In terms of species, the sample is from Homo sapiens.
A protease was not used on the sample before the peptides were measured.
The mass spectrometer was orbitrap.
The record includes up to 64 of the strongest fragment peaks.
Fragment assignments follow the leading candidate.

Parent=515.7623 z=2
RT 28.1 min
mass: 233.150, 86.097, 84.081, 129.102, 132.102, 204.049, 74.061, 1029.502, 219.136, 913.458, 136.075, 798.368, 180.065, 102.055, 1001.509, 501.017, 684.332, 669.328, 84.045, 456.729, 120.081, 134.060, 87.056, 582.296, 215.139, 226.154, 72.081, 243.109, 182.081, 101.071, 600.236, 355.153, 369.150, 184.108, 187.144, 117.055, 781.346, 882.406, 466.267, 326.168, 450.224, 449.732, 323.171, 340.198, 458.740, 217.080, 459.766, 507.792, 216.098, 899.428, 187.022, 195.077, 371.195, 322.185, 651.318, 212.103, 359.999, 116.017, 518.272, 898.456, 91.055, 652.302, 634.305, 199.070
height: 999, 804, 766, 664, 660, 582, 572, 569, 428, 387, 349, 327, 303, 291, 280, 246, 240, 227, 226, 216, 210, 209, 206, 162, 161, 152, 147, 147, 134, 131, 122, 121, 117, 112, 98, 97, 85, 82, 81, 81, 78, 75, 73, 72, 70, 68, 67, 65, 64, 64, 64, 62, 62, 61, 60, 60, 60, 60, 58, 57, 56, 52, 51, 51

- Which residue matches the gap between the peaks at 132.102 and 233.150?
  Observed 101.048, residue mass 101.048, matched to threonine (T).

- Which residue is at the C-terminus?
  Leucine or isoleucine (L/I)

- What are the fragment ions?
  - y(1), 132.10
- y(2), 233.15
- y(8)(2+), 458.74
- b(2), 212.10
- b(3), 340.20
- b(5), 582.30
- b(6), 669.33
- b(7), 798.37
- b(8), 899.43
- y(2)-H2O, 215.14
- y(8)-H2O, 898.46
- y(8)-H2O(2+), 449.73
- y(8)-NH3(2+), 450.22
- b(2)-NH3, 195.08
- b(3)-H2O, 322.19
- b(3)-NH3, 323.17
- b(6)-H2O, 651.32
- b(6)-NH3, 652.30
- b(6)-H2O(2+), 326.17
- b(7)-NH3, 781.35
- a(1), 87.06
- a(2), 184.11
- internal-PKNQSE, 684.33
- T immonium, 74.06
- E-H2O immonium, 84.05
- K-NH3 immonium, 84.08
- L/I immonium, 86.10
- Q immonium, 101.07
- E immonium, 102.06

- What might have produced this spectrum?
  NPKNQSETL
How sure: 99%
Other possibilities: n/a

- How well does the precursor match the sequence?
  That is an error of +0.9 ppm, since the calculated m/z is 515.7618.

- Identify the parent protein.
  Cytoskeleton-associated protein 5 (CKAP5, Q14008), residues 728 to 736.

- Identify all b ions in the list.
  b2, b3, b5, b6, b7 and b8.

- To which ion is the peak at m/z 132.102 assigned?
  The peak at m/z 132.102 belongs to y(1), i.e. the last residue (L), charge 1+.